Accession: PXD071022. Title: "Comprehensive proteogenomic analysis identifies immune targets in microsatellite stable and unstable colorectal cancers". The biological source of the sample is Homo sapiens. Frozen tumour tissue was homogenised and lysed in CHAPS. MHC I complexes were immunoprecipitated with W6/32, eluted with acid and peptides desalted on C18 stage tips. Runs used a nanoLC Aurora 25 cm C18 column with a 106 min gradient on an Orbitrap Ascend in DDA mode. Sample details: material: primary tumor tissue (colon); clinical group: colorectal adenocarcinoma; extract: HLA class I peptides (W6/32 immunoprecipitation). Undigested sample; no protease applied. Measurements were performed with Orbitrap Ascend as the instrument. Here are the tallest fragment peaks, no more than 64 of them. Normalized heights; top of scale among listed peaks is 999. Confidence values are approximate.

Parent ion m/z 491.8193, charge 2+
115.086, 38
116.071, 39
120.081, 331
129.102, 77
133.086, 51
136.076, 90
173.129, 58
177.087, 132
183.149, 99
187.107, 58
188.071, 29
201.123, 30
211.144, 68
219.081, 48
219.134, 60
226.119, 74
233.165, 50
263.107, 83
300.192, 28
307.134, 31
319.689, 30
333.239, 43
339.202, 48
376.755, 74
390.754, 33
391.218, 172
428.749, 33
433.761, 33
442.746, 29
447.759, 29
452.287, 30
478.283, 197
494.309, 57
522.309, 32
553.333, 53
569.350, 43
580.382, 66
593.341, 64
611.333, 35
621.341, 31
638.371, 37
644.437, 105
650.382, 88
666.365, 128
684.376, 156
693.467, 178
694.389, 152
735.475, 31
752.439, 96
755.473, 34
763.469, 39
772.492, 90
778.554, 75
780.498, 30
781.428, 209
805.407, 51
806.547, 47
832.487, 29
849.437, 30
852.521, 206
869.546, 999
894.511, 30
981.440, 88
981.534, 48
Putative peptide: LPQIKIISA
ID confidence: near certain
Modified residues: none
Formula: C46H83N11O12
Cleavages seen: 7 of 8
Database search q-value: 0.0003
Source protein: Intermembrane lipid transfer protein VPS13B (VPS13B, Q7Z7G8)
Protein positions: 1118-1126
Taxon: Homo sapiens
Precursor neutral mass: 981.624 Da
Order not fixed by the main ion series: S8-A9
Explained peaks:
177.087 → y2
644.437 → y6
772.492 → y7
869.546 → y8
211.144 → b2
339.202 → b3
452.287 → b4
580.382 → b5
693.467 → b6
806.547 → b7
755.473 → y7-NH3
852.521 → y8-NH3
183.149 → a2
778.554 → a7